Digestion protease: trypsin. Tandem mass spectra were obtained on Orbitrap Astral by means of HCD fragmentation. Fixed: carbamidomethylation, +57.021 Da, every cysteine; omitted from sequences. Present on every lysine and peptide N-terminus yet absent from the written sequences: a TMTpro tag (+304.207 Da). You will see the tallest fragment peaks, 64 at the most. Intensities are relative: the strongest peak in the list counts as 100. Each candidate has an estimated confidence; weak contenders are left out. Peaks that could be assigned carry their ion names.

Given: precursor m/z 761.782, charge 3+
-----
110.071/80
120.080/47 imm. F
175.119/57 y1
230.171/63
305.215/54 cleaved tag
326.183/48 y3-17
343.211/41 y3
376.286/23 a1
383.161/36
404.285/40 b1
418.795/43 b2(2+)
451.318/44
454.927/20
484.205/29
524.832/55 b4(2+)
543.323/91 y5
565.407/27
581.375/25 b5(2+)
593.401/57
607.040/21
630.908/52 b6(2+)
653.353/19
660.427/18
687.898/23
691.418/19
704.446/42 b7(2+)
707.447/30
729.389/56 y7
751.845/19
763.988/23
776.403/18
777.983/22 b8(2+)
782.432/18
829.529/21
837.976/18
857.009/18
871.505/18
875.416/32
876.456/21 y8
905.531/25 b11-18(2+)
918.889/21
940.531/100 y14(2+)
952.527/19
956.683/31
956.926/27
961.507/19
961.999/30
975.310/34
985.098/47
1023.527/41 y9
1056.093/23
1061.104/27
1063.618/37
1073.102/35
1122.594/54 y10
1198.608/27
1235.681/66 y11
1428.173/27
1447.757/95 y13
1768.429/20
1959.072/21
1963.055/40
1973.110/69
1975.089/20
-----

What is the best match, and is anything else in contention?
{"VKPDIVFFGESLPAR": "very high"}

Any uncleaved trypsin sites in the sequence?
Zero.

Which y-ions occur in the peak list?
y1, y3, y5, y7, y8, y9, y10, y11, y13 and y14.

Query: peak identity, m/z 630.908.
Identity of m/z 630.908: b6(2+) - the first 6 residues (VKPDIV), charge 2+.